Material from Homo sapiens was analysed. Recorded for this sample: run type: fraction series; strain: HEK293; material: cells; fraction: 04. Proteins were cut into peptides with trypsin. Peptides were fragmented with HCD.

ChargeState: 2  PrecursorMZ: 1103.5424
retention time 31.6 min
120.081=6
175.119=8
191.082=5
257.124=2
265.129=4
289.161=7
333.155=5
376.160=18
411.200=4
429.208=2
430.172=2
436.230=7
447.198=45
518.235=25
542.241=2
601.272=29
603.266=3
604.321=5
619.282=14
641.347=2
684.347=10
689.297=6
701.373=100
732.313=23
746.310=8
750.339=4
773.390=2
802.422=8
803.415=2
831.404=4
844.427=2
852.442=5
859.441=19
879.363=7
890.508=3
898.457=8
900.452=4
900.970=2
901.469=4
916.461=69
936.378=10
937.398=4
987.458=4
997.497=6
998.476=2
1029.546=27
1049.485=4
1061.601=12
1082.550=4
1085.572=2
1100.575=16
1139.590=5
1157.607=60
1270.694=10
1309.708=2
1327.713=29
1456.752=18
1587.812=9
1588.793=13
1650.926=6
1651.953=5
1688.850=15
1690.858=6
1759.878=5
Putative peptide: [Carbamyl]-FGQAATMEGIGAIGGTPPAFNR
Confidence: high
Chemical formula: C96H148N28O30S; Monoisotopic mass: 2205.0637 Da; Explained intensity: 83%; Bonds covered: 19 of 21; Source protein: Non-POU domain-containing octamer-binding protein (NONO, Q15233); Taxon: Homo sapiens; Measured neutral mass: 2205.070 Da; Stretches of unproven order: G2-Q3, P18-A19
Peak annotations: 120.081 [immonium F] | 175.119 [y1] | 191.082 [b1] | 257.124 [int. GQA] | 289.161 [y2] | 333.155 [int. AFN] | 376.160 [b3] | 430.172 [b4-17] | 436.230 [y3] | 447.198 [b4] | 518.235 [b5] | 601.272 [b6-18] | 604.321 [y5] | 619.282 [b6] | 684.347 [y6-17] | 701.373 [y6] | 732.313 [b7-18] | 802.422 [y7] | 859.441 [y8] | 879.363 [b8] | 898.457 [y9-18] | 916.461 [y9] | 936.378 [b9] | 1029.546 [y10] | 1100.575 [y11] | 1139.590 [y12-18] | 1157.607 [y12] | 1270.694 [y13] | 1309.708 [y14-18] | 1327.713 [y14] | 1456.752 [y15] | 1587.812 [y16] | 1688.850 [y17] | 1759.878 [y18]